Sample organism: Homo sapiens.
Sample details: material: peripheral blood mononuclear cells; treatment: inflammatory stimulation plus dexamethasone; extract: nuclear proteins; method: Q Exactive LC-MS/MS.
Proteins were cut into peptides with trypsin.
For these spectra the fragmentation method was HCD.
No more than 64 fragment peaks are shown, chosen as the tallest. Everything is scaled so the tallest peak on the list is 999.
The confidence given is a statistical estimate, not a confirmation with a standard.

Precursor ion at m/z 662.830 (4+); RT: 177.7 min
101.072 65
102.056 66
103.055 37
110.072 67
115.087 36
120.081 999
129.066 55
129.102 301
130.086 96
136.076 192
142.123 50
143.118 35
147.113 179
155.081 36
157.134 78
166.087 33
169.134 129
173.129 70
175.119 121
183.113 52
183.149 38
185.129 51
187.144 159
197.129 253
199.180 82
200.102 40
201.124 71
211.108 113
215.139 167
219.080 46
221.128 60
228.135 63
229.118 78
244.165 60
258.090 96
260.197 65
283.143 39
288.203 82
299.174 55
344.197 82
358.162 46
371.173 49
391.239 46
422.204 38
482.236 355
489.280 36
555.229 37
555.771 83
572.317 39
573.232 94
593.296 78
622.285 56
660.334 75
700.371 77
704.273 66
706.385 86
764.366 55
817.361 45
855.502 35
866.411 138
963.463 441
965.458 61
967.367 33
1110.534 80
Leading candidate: SLDNGGYYISPRITFPC[Carbamidomethyl]ISDMIK isolated at M+1
Probability: 85%
Alternative assignments: something else (confidence 15%)
Elemental formula: C118H183N29O36S2 | Theoretical neutral mass: 2646.2822 Da | Bonds covered: 9 of 22 | Taxon: Homo sapiens
Fragment ions:
120.081 Imm-F
129.102 y1-H2O
130.086 y1-NH3
136.076 Imm-Y
147.113 y1
173.129 a2
183.113 b2-H2O
187.144 internal-IT-CO
197.129 internal-IT-H2O
201.124 b2
215.139 internal-IT
229.118 internal-LD
258.090 internal-PC[Carbamidomethyl]
260.197 y2
371.173 internal-PC[Carbamidomethyl]I
391.239 y3
482.236 y8^2
555.771 y9^2
573.232 internal-PC[Carbamidomethyl]ISD
593.296 y5
704.273 internal-PC[Carbamidomethyl]ISDM
706.385 y6
866.411 y7
963.463 y8
1110.534 y9